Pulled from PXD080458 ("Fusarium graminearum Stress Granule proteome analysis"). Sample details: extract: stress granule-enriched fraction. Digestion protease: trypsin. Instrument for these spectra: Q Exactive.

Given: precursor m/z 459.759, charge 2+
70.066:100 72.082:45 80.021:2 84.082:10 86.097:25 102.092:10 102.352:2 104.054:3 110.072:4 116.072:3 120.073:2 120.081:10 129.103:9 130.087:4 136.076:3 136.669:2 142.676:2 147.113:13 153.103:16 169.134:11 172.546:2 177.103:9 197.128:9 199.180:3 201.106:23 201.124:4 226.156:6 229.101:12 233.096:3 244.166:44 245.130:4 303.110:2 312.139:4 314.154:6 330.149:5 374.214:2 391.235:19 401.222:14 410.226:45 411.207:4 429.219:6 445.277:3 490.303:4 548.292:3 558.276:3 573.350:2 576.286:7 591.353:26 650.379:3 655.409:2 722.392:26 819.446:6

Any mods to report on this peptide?
Negative.

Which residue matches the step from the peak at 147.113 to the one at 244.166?
Gap 97.053: proline (P), residue mass 97.053.

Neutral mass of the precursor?
917.503 Da = 2 × (m/z − 1.00728).

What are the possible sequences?
VPMTVFPK [99%]

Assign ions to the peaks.
y1: 147.113
y2: 244.166
y3: 391.235
y4: 490.303
y5: 591.353
y6: 722.392
y7: 819.446
y7^2+: 410.226
b2: 197.128
b4: 429.219
y1-H2O: 129.103
y1-NH3: 130.087
y2-H2O: 226.156
y7-H2O^2+: 401.222
b4-H2O: 411.207
a2: 169.134
int(PM-CO): 201.106
int(TV): 201.124
int(PM): 229.101
int(MT): 233.096
int(FP): 245.130
int(PMT-H2O): 312.139
int(PMT): 330.149
int(PMTVF): 576.286
imm P: 70.066
imm V: 72.082
imm K-NH3: 84.082
imm M: 104.054
imm F: 120.081

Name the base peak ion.
The peak at m/z 70.066 comes from imm P, that is, the immonium ion of proline.

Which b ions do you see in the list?
b2 and b4.